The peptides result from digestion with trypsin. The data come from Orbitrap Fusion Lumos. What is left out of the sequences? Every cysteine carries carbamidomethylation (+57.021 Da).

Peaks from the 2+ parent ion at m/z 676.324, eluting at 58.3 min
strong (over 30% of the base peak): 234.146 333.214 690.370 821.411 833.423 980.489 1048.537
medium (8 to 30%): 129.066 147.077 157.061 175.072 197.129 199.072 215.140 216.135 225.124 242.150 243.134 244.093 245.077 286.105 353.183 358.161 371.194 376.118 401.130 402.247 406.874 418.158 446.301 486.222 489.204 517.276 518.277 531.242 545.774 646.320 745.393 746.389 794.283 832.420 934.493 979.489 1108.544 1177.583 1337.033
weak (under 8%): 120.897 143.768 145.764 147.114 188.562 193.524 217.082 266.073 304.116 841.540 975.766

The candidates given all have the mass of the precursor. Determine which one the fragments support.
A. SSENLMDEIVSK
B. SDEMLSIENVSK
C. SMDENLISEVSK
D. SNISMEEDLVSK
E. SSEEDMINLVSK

Candidate A: SSENLMDEIVSK. Matching the b and y ions to the spectrum gives 13 for A, 3 for B, 3 for C, 5 for D and 8 for E.

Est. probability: 99%
Ion assignments:
- y1, 147.114
- y2, 234.146
- y3, 333.214
- y4, 446.301
- y6, 690.370
- y7, 821.411
- y8, 934.493
- y9, 1048.537
- y10, 1177.583
- b2, 175.072
- b3, 304.116
- b4, 418.158
- b5, 531.242
- y2-H2O, 216.135
- b2-H2O, 157.061
- b3-H2O, 286.105
- b4-NH3, 401.130
- a2, 147.077
- int SE-H2O, 199.072
- int SE, 217.082
- int EN, 244.093
- int DE, 245.077
- int DEI, 358.161
- int MDE, 376.118
- int LMDE, 489.204
Probably mixed in: ELQFSVEDINR (2+), giving b2 243.134, b3 371.194, y3 402.247, y4 517.276, y5 646.320, y7 832.420, y8 979.489